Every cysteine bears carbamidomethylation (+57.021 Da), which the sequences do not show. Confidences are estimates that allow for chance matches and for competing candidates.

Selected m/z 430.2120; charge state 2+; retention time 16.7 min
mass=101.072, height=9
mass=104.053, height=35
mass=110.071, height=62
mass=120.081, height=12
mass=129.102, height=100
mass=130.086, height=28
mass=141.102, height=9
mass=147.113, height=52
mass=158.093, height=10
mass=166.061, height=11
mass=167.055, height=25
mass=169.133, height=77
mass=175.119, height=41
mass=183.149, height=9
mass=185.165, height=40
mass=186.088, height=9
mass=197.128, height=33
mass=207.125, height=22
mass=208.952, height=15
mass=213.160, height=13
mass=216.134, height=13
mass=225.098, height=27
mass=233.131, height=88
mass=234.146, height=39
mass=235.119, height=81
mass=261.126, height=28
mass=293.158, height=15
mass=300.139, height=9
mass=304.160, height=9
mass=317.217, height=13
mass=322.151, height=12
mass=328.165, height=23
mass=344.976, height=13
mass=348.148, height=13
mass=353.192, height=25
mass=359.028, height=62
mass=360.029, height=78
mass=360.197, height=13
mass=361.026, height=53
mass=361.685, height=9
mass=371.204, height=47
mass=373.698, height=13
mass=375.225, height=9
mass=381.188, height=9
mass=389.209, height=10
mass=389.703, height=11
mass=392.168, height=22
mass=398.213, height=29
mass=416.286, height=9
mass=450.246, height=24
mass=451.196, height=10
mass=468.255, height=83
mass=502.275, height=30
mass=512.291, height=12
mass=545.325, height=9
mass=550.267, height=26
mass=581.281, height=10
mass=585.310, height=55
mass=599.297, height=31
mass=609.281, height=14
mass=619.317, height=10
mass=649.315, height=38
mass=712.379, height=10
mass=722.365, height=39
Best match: M(+15.99)LMPHSK
Probability correct: 99%
Molecular formula: C36H62N10O10S2 | Precursor mass error: +0.3 ppm | Cleavages seen: 6 of 6 | Organism: Homo sapiens | Observed mass: 858.409 Da | Order not fixed by the main ion series: none
Assignments: 104.053 -> immonium M | 110.071 -> immonium H | 129.102 -> y1-H2O | 130.086 -> y1-NH3 | 147.113 -> y1 | 197.128 -> b2-CH4SO | 216.134 -> y2-H2O | 233.131 -> a2 | 234.146 -> y2 | 261.126 -> b2 | 322.151 -> int(PHS) | 353.192 -> y3-H2O | 371.204 -> y3 | 392.168 -> b3 | 398.213 -> prec-CH4SO++ | 450.246 -> y4-H2O | 468.255 -> y4 | 581.281 -> y5-H2O | 599.297 -> y5 | 649.315 -> b6-CH4SO | 712.379 -> y6

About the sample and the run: The sample was sourced from Homo sapiens. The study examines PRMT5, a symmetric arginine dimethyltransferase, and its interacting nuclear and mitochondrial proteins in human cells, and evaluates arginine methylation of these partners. Proteolysis: trypsin. Fragmentation: HCD; instrument: Orbitrap Exploris 240.